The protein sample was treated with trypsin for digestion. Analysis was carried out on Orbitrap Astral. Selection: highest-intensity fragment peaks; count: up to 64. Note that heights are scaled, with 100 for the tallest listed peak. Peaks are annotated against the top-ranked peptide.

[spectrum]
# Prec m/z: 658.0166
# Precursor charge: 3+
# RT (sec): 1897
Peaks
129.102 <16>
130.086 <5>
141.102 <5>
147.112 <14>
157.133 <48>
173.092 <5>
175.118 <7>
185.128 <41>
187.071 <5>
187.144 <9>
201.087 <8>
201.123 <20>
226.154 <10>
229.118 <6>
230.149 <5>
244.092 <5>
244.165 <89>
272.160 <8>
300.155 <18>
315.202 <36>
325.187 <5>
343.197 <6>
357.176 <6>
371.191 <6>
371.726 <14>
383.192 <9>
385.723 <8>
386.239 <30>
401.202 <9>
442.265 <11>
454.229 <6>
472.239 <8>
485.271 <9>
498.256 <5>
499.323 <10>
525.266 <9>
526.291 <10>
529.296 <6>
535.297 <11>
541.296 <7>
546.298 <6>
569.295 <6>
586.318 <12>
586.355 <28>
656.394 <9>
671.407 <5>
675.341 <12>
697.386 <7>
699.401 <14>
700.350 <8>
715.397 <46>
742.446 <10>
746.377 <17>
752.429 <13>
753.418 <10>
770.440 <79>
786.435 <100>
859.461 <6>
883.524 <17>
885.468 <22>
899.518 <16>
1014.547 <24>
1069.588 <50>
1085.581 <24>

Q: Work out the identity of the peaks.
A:
  244.165 a3
  885.468 b9
  300.155 int. LGE
  746.377 y7
  675.341 y6
  383.192 b4-H2O
  187.144 a2
  401.202 b4
  472.239 b5
  272.160 b3
  175.118 y1
  859.461 y8
  454.229 b5-H2O
  546.298 y5
  371.191 int. LGEA

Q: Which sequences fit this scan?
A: TLGEASQVVDLLAENGLSR
Confidence: very high, 99%
Probably co-isolated: ALTKDQLIADIAESIAAPK (3+), giving y1 147.112, b2 185.128, y3 315.202, y4 386.239, y5 499.323, b5 529.296, y6 586.355, y7 715.397, b7 770.440, y8 786.435, b8 883.524, y9 899.518, y10 1014.547, b10 1069.588, y11 1085.581